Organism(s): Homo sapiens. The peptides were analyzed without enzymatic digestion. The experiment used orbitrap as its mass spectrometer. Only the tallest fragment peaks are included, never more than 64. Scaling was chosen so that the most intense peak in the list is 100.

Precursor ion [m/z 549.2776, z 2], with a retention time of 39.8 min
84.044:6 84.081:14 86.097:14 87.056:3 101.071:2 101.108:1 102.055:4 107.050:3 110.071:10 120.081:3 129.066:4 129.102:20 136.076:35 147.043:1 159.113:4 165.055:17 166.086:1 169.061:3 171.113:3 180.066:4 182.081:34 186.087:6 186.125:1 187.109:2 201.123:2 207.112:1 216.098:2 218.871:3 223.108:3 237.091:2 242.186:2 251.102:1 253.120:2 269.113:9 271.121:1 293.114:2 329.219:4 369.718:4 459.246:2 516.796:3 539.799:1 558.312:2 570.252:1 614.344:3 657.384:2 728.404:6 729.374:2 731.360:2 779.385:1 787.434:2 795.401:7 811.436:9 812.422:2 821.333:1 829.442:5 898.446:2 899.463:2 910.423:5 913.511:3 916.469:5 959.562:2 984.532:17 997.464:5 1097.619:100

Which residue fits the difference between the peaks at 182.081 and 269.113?
The gap equals 87.032 and corresponds to serine (S), which has a residue mass of 87.032.

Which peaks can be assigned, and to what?
- 136.076: immonium Y
- 182.081: y1
- 86.097: immonium L/I
- 84.081: immonium K-NH3
- 811.436: b8-H2O
- 269.113: y2
- 916.469: b9
- 829.442: b8
- 329.219: b3
- 87.056: immonium N
- 812.422: b8-NH3
- 242.186: b2
- 251.102: y2-H2O
- 101.108: a1

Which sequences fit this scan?
KLSPTSNTSY (confidence 99%)

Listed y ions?
y1 and y2.

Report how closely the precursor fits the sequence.
Calculated m/z: 549.2773; error: +0.5 ppm.

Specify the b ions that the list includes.
b2, b3, b8 and b9.

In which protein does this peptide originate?
Zinc finger protein 507 (ZNF507, Q8TCN5), residues 882 to 891.